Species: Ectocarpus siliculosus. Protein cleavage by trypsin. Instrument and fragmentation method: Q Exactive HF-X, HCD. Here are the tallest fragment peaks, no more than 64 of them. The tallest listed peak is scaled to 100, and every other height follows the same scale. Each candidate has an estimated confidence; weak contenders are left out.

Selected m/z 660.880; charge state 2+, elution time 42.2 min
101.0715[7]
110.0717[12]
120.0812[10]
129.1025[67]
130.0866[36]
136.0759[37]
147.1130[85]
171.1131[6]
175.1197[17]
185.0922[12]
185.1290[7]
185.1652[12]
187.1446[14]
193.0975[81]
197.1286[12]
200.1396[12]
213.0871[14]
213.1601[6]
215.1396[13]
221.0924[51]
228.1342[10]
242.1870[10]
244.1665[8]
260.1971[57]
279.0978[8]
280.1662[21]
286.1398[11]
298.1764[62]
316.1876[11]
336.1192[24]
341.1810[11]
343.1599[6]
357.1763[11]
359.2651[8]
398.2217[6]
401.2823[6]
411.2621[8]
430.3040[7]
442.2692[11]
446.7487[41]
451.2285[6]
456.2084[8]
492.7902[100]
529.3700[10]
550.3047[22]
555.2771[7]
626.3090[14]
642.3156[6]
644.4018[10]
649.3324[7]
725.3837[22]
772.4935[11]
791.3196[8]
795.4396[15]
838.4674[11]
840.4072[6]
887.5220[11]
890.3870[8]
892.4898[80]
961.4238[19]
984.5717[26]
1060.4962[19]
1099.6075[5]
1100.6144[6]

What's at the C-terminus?
Lysine, K.

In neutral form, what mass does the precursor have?
Neutral mass = 2 × (m/z − 1.00728) = 1319.745 Da.

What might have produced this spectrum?
LTTLPPGAQPTPK
ID confidence: 0.99

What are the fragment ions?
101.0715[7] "immonium Q"
110.0717[12] "unknown"
120.0812[10] "unknown"
129.1025[67] "y1-H2O"
130.0866[36] "y1-NH3"
136.0759[37] "unknown"
147.1130[85] "y1"
171.1131[6] "unknown"
175.1197[17] "unknown"
185.0922[12] "unknown"
185.1290[7] "unknown"
185.1652[12] "unknown"
187.1446[14] "a2"
193.0975[81] "unknown"
197.1286[12] "b2-H2O"
200.1396[12] "unknown"
213.0871[14] "unknown"
213.1601[6] "unknown"
215.1396[13] "b2"
221.0924[51] "unknown"
228.1342[10] "unknown"
242.1870[10] "unknown"
244.1665[8] "y2"
260.1971[57] "unknown"
279.0978[8] "unknown"
280.1662[21] "unknown"
286.1398[11] "unknown"
298.1764[62] "b3-H2O"
316.1876[11] "b3"
336.1192[24] "unknown"
341.1810[11] "y7-NH3++"
343.1599[6] "unknown"
357.1763[11] "unknown"
359.2651[8] "unknown"
398.2217[6] "y8++"
401.2823[6] "unknown"
411.2621[8] "b4-H2O"
430.3040[7] "unknown"
442.2692[11] "y4"
446.7487[41] "y9++"
451.2285[6] "int PPGAQ"
456.2084[8] "unknown"
492.7902[100] "unknown"
529.3700[10] "unknown"
550.3047[22] "unknown"
555.2771[7] "unknown"
626.3090[14] "unknown"
642.3156[6] "unknown"
644.4018[10] "unknown"
649.3324[7] "unknown"
725.3837[22] "unknown"
772.4935[11] "unknown"
791.3196[8] "unknown"
795.4396[15] "y8"
838.4674[11] "unknown"
840.4072[6] "unknown"
887.5220[11] "unknown"
890.3870[8] "unknown"
892.4898[80] "y9"
961.4238[19] "unknown"
984.5717[26] "unknown"
1060.4962[19] "unknown"
1099.6075[5] "unknown"
1100.6144[6] "unknown"
Another precursor seems to contribute: GYDPDKDVAVLK (2+, m/z 660.35): b2 221.0924, y2 260.1971, b3 336.1192, y3 359.2651, y4 430.3040, y5 529.3700, y6 644.4018, y7 772.4935, b7 791.3196, y8 887.5220, b8 890.3870, b9 961.4238, y9 984.5717, b10 1060.4962, y10 1099.6075